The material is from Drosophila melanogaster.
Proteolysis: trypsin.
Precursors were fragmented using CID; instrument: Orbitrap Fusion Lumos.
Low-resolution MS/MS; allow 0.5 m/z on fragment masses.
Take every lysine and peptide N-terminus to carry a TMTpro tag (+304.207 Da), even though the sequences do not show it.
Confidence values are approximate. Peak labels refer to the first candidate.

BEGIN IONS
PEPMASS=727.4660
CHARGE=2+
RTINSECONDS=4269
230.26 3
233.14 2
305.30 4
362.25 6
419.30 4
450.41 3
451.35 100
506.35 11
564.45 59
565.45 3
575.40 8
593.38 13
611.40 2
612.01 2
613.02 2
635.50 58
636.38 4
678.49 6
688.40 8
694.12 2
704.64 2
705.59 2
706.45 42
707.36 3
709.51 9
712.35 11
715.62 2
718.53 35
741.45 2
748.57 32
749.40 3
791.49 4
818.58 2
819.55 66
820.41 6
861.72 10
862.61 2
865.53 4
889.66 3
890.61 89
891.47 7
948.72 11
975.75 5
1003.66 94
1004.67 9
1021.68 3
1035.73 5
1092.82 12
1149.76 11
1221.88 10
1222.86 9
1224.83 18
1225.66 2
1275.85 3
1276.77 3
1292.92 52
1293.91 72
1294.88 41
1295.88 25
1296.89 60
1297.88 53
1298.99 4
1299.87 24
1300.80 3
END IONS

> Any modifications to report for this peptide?
Modifications to report: none.

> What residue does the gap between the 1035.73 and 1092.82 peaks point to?
The peaks are 57.09 apart, matching glycine (G) with residue mass 57.02.

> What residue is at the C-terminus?
K = lysine.

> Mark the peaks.
| m/z | ion |
|---|---|
| 451.35 | y1 |
| 564.45 | y2 |
| 635.50 | y3 |
| 748.57 | y4 |
| 861.72 | y5 |
| 948.72 | y6 |
| 1035.73 | y7 |
| 1092.82 | y8 |
| 362.25 | b1 |
| 419.30 | b2 |
| 506.35 | b3 |
| 593.38 | b4 |
| 706.45 | b5 |
| 819.55 | b6 |
| 890.61 | b7 |
| 1003.66 | b8 |
| 575.40 | b4-H2O |
| 688.40 | b5-H2O |
| 678.49 | a5 |
| 975.75 | a8 |
| 718.53 | p-H2O(2+) |
| 636.38 | y3 M+1 |
| 707.36 | b5 M+1 |
| 749.40 | y4 M+1 |
| 820.41 | b6 M+1 |
| 891.47 | b7 M+1 |
| 1004.67 | b8 M+1 |

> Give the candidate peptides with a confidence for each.
GGSSLLAIK
Certainty: 99%
Not ruled out: none in contention

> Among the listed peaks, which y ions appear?
y1, y2, y3, y4, y5, y6, y7 and y8.